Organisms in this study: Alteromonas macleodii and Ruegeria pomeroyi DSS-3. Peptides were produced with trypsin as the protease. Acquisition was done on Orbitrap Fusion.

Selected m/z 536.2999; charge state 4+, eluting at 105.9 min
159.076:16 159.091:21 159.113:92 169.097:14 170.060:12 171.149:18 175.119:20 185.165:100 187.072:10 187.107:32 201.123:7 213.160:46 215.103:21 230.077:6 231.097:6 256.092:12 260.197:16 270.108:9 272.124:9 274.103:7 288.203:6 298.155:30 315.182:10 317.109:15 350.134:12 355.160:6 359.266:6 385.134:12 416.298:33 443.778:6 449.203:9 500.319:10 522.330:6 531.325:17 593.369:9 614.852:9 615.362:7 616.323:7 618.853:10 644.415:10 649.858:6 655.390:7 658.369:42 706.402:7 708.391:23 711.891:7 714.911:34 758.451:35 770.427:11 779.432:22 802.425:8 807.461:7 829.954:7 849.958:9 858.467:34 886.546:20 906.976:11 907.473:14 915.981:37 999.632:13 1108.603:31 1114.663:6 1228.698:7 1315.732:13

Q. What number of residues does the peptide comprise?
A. Its length is 19 residues.

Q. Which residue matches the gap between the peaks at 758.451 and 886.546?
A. Gap 128.095: lysine (K), residue mass 128.095.

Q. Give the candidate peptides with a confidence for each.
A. IVVDGTELSNDLKNIDKIR
Confidence in the match: firm
Other candidates: none close

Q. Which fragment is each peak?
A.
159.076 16 GT internal
159.091 21 ?
159.113 92 ?
169.097 14 ?
170.060 12 ?
171.149 18 ?
175.119 20 y1
185.165 100 a2
187.072 10 ?
187.107 32 VD-CO internal
201.123 7 LS internal
213.160 46 b2
215.103 21 VD internal
230.077 6 ND internal
231.097 6 TE internal
256.092 12 DGT-H2O internal
260.197 16 ?
270.108 9 ?
272.124 9 VDG internal
274.103 7 DGT internal
288.203 6 y2
298.155 30 ?
315.182 10 ?
317.109 15 SND internal
350.134 12 ?
355.160 6 ?
359.266 6 ?
385.134 12 ?
416.298 33 y3
443.778 6 y7²⁺
449.203 9 ?
500.319 10 y8²⁺
522.330 6 ?
531.325 17 y4
593.369 9 ?
614.852 9 y10²⁺
615.362 7 ?
616.323 7 ?
618.853 10 ?
644.415 10 ?
649.858 6 y11-NH3²⁺
655.390 7 ?
658.369 42 y11²⁺
706.402 7 y12-NH3²⁺
708.391 23 ?
711.891 7 ?
714.911 34 y12²⁺
758.451 35 y6
770.427 11 y13-H2O²⁺
779.432 22 y13²⁺
802.425 8 ?
807.461 7 ?
829.954 7 y14²⁺
849.958 9 y15-NH3²⁺
858.467 34 y15²⁺
886.546 20 y7
906.976 11 y16-H2O²⁺
907.473 14 y16-NH3²⁺
915.981 37 y16²⁺
999.632 13 y8
1108.603 31 ?
1114.663 6 y9
1228.698 7 y10
1315.732 13 y11

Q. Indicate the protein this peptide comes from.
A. Glutamate/glutamine/aspartate/asparagine ABC transporter, ATP-binding protein (SPO0522, Q5LW21, Ruegeria pomeroyi), residues 79 to 97.